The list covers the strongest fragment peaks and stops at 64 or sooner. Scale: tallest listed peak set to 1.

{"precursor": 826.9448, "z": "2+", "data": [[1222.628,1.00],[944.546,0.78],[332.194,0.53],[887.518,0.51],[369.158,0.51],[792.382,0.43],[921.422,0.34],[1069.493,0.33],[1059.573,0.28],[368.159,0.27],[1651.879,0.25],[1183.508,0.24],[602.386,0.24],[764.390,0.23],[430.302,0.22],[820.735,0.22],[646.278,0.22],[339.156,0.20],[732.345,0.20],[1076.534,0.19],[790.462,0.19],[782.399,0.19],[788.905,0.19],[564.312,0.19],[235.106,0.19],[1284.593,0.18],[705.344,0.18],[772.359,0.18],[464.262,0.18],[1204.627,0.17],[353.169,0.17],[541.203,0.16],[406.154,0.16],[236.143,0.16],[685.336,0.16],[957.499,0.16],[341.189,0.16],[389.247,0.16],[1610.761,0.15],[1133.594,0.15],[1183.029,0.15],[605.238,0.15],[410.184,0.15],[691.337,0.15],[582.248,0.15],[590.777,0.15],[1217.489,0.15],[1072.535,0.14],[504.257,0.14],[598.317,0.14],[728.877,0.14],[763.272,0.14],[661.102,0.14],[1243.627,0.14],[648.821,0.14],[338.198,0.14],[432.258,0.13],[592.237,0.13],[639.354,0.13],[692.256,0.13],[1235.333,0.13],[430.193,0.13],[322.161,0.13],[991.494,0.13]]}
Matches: {"FIAVYDGPSTTAGLLK": 0.99}
Matched intensity: 30% | Cleavages seen: 8 of 15 | Protein: CUB and zona pellucida-like domain-containing protein 1 (Cuzd1, P70412) | Taxon: Mus musculus | Residues the ladder does not order: F1-A3, S9-T10, T11-A12, G13-K16
Identified fragments: 1222.63 (y12); 944.55 (y10); 332.19 (b3); 887.52 (y9); 1059.57 (y11); 602.39 (y6); 430.30 (y4); 790.46 (y8); 464.26 (y10-NH3++); 1204.63 (y12-H2O); 691.34 (b6-H2O)

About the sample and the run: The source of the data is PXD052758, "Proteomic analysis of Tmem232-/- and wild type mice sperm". Sample origin: Mus musculus. The sample: material: sperm from caudal epididymis; time: 8 weeks old; multiplexed genotypes: Tmem232 knockout and wild type. Enzymatic digestion was performed using trypsin. Which instrument? timsTOF Pro. Multiply charged fragments may be listed at their singly charged m/z, since the data were charge-deconvoluted.